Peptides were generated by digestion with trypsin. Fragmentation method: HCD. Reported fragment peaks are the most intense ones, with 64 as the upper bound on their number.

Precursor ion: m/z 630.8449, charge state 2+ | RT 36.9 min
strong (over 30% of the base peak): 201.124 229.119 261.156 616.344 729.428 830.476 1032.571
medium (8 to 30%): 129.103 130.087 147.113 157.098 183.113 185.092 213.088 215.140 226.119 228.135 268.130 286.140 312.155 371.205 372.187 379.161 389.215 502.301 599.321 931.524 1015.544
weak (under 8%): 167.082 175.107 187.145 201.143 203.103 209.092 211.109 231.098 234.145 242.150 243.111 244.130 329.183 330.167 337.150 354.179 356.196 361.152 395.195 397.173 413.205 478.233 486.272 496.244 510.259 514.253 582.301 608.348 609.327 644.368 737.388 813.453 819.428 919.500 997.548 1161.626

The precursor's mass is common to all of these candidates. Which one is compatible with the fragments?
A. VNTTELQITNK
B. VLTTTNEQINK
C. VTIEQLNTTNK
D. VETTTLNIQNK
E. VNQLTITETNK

Pick D, VETTTLNIQNK. For the b and y ions, the match counts are 3 for A, 4 for B, 4 for C, 11 for D and 4 for E.

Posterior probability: 99%
Assignments:
m/z 129.103: y1-H2O
m/z 130.087: y1-NH3
m/z 147.113: y1
m/z 175.107: int TT-CO
m/z 185.092: int TT-H2O
m/z 187.145: int TL-CO
m/z 201.124: a2
m/z 203.103: int TT
m/z 211.109: b2-H2O
m/z 213.088: int ET-H2O
m/z 215.140: int TL
m/z 228.135: int LN
m/z 229.119: b2
m/z 231.098: int ET
m/z 242.150: int IQ
m/z 243.111: int QN
m/z 244.130: y2-NH3
m/z 261.156: y2
m/z 312.155: b3-H2O
m/z 329.183: int TLN
m/z 330.167: b3
m/z 356.196: int NIQ
m/z 371.205: y3-H2O
m/z 372.187: y3-NH3
m/z 389.215: y3
m/z 413.205: b4-H2O
m/z 502.301: y4
m/z 514.253: b5-H2O
m/z 599.321: y5-NH3
m/z 616.344: y5
m/z 729.428: y6
m/z 813.453: y7-NH3
m/z 830.476: y7
m/z 931.524: y8
m/z 1015.544: y9-NH3
m/z 1032.571: y9